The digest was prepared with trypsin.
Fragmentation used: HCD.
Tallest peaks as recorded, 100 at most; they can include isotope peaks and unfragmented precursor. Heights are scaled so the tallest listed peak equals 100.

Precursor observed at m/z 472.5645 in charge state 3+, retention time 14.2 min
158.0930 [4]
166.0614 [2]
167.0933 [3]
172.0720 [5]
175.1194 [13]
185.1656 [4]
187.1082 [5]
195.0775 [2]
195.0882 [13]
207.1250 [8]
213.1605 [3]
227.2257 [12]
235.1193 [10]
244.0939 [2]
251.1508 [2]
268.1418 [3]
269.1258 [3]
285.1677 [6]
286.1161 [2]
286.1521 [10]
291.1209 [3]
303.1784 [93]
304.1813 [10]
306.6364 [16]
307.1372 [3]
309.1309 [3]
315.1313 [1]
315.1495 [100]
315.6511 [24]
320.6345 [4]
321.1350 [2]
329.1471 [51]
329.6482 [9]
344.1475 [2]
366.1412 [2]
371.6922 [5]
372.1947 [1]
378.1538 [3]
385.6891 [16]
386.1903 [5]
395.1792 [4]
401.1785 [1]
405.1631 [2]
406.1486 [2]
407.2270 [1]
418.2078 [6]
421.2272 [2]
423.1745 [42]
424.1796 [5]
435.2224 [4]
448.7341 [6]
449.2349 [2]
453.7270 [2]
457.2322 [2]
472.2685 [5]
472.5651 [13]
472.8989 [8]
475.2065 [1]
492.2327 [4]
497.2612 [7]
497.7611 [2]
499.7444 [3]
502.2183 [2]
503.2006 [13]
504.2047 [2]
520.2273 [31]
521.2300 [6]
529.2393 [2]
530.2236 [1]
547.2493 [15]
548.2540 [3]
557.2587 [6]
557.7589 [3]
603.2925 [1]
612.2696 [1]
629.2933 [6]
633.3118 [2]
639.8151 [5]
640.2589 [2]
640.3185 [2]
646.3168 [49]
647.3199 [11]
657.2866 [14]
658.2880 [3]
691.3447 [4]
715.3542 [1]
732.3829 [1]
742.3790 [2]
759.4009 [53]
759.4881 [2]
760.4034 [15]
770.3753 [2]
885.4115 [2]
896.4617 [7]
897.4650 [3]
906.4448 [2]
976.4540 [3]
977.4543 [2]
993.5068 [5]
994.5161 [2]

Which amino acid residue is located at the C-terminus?
Residue: arginine (R).

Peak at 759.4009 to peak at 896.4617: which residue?
For a gap of 137.0608, the match is histidine (H), with residue mass 137.0589.

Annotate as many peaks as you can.
158.0930: y1-NH3, 167.0933: a2, 172.0720: int. GN, 175.1194: y1, 185.1656: int. LV-CO, 195.0882: b2, 207.1250: int. PH-CO, 213.1605: int. LV, 235.1193: int. PH, 244.0939: int. DQ, 251.1508: int. HL, 285.1677: y2-H2O, 286.1161: int. GNN, 286.1521: y2-NH3, 291.1209: b3-H2O, 303.1784: y2, 304.1813: y2 M+1, 309.1309: b3, 315.1495: y5-NH3++, 315.6511: y5-NH3++ M+1, 320.6345: b6-NH3++, 321.1350: b6-NH3++ M+1, 329.1471: b6++, 329.6482: b6++ M+1, 344.1475: int. VED, 371.6922: y6-NH3++, 372.1947: y6-NH3++ M+1, 385.6891: b7++, 386.1903: b7++ M+1, 395.1792: a4, 401.1785: y3-NH3, 405.1631: b4-H2O, 406.1486: b4-NH3, 418.2078: y3, 423.1745: b4, 424.1796: b4 M+1, 435.2224: b8++, 448.7341: y7++, 449.2349: y7++ M+1, 457.2322: int. LVED, 472.5651: prec+++, 472.8989: prec+++ M+1, 492.2327: a5, 497.2612: y8++, 497.7611: y8++ M+1, 499.7444: b9++, 502.2183: b5-H2O, 503.2006: b5-NH3, 504.2047: b5-NH3 M+1, 520.2273: b5, 521.2300: b5 M+1, 529.2393: y4-H2O, 530.2236: y4-NH3, 547.2493: y4, 548.2540: y4 M+1, 557.2587: b10++, 557.7589: b10++ M+1, 629.2933: y5-NH3, 639.8151: y11++, 640.2589: b6-NH3, 640.3185: y11++ M+1, 646.3168: y5, 647.3199: y5 M+1, 657.2866: b6, 658.2880: b6 M+1, 691.3447: int. PHLVED, 742.3790: y6-NH3, 759.4009: y6, 760.4034: y6 M+1, 770.3753: b7, 896.4617: y7, 897.4650: y7 M+1, 993.5068: y8, 994.5161: y8 M+1

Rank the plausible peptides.
* HGNNPHLVEDQR (secure)

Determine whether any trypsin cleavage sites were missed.
It has none.

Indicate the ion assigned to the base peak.
m/z 315.1495, ion y5-NH3++, the last 5 residues (VEDQR), charge 2+ after loss of ammonia.

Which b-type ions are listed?
b2, b3, b4, b5, b6, b7, b8, b9 and b10.